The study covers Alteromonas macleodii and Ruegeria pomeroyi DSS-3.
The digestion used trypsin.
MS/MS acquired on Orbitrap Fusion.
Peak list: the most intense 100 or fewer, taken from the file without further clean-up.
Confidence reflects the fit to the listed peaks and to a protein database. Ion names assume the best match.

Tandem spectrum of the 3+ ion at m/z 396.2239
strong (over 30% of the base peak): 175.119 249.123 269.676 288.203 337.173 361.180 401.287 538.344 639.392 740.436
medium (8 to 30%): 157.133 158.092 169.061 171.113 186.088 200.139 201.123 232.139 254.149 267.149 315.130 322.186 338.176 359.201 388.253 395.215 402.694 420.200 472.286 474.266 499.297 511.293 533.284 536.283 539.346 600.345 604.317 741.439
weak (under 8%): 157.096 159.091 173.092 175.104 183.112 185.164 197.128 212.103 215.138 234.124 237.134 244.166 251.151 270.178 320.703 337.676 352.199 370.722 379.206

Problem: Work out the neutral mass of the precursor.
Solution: First m/z − 1.00728, then × 3: 1185.650 Da.

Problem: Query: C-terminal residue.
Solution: Arginine, symbol R.

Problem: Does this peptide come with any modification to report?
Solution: No.

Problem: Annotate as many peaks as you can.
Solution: 175.119 (y1+), 288.203 (y2+), 401.287 (y3+), 538.344 (y4+), 269.676 (y4++), 639.392 (y5+), 740.436 (y6+), 370.722 (y6++), 158.092 (y1-NH3+), 511.293 (y9-H2O++), 249.123 (a2+), 171.113 (int. GI), 197.128 (int. IT-H2O), 215.138 (int. IT), 251.151 (int. HL), 352.199 (int. THL), 270.178 (y4++ isotope), 539.346 (y4+ isotope), 741.439 (y6+ isotope)

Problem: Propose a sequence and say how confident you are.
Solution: FEGITTHLLR
ID confidence: firm

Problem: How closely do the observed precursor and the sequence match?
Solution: Calculated m/z 396.2241 implies an error of -0.6 ppm.

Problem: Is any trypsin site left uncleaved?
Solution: Missed sites: 0.

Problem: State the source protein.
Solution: Uncharacterized protein (SPO3324, Q5LN88, Ruegeria pomeroyi), residues 25 to 34.